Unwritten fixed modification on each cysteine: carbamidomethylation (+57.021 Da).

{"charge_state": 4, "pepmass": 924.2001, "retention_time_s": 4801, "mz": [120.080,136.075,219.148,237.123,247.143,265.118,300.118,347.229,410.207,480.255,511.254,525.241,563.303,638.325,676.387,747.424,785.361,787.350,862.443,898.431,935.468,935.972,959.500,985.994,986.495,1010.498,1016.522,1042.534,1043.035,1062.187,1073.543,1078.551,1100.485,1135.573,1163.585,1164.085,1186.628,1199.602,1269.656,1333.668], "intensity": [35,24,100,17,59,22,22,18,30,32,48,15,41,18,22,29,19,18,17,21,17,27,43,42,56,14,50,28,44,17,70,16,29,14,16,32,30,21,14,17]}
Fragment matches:
- a2, 219.148
- y11, 1073.543
- b2, 247.143
- y20^2 M+1, 986.495
- y10, 1016.522
- b4, 511.254
- y21^2 M+1, 1043.035
- y9, 959.500
- y20^2, 985.994
- y5, 563.303
- Imm-F, 120.080
- y24^2 M+1, 1164.085
- y9^2, 480.255
- b3, 410.207
- y12, 1186.628
- y7, 747.424
- y21^2, 1042.534
- y19^2 M+1, 935.972
- Imm-Y, 136.075
- internal-PSD, 300.118
- y6, 676.387
- internal-YT, 265.118
- y3, 347.229
- y13, 1333.668
- y8, 862.443
- y19^2, 935.468
- internal-YT-CO, 237.123
- y24^2, 1163.585
Putative peptide: FVYTPSDSLSEAAGNAITGASHAIM(+15.99)IGGPDAISETVK
Match probability: 99%
Chemical formula: C160H253N41O57S
Monoisotopic mass: 3692.7880 Da
Mass error: -4.5 ppm
Bonds covered: 17 of 36
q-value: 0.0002
Residues the ladder does not order: F1-V2, P5-A13, G14-A16, G19-I24, S33-E34, T35-K37

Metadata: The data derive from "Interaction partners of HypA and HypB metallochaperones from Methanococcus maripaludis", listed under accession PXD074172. Species sampled: Methanococcus maripaludis. The study identifies proteins that interact with the nickel metallochaperones HypA and HypB in the methanogen Methanococcus maripaludis. Strep-tagged HypA or HypB was overexpressed in M. maripaludis and affinity purified, and co-purifying proteins were identified by LC-MS/MS. Experimental condition: material: Strep-Tactin affinity-purified protein complexes. Digestion protease: trypsin. The instrument was Orbitrap Fusion Lumos.